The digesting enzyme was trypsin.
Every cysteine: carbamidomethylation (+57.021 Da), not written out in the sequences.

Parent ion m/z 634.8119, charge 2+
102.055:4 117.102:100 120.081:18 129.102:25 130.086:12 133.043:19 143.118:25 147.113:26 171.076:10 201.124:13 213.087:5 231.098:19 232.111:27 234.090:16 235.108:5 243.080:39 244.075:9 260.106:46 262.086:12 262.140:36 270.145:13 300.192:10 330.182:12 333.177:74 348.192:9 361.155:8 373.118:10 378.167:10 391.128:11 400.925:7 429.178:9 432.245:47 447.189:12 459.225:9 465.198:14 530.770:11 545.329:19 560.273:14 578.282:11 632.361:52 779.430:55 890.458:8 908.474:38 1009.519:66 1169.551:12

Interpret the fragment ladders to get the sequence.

The precursor ion (m/z 634.8119, charge 2+) has a neutral mass of 1267.609 Da.

The y ladder begins at 19.018 (water plus a proton) and is read from the C-terminus:
y1 147.113: +128.095 = K
y2 262.140: +115.027 = D
y3 333.177: +71.037 = A
y4 432.245: +99.068 = V
y5 545.329: +113.084 = L/I
y6 632.361: +87.032 = S
y7 779.430: +147.069 = F
y8 908.474: +129.044 = E
y9 1009.519: +101.045 = T
y10 1169.551: +160.032 = C(+57.02)
From the end of the y ladder to the whole peptide (MH+): 99.07 = V

In the b series, reading runs from the N-terminus and begins at a proton (1.007):
b2 260.106: +259.099 = tentatively C(+57.02) + V, or M + Q, order unknown
b3 361.155: +101.049 = T

The assignment is VCTEFSLVADK, and calculation gives its mass as 1267.612 Da. These steps cannot tell L from I.

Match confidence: firm, 99%
What each peak is: 147.113 = y1, 262.140 = y2, 333.177 = y3, 432.245 = y4, 545.329 = y5, 632.361 = y6, 779.430 = y7, 908.474 = y8, 1009.519 = y9, 1169.551 = y10, 260.106 = b2, 361.155 = b3, 129.102 = y1-H2O, 130.086 = y1-NH3, 890.458 = y8-H2O, 232.111 = a2, 201.124 = internal-SL, 213.087 = internal-TE-H2O, 231.098 = internal-TE, 234.090 = internal-CT-CO, 235.108 = internal-FS, 244.075 = internal-CT-H2O, 262.086 = internal-CT, 300.192 = internal-SLV, 330.182 = internal-FSL-H2O, 348.192 = internal-FSL, 373.118 = internal-CTE-H2O, 378.167 = internal-TEF, 391.128 = internal-CTE, 465.198 = internal-TEFS, 102.055 = Imm-E, 120.081 = Imm-F, 133.043 = Imm-C(cam)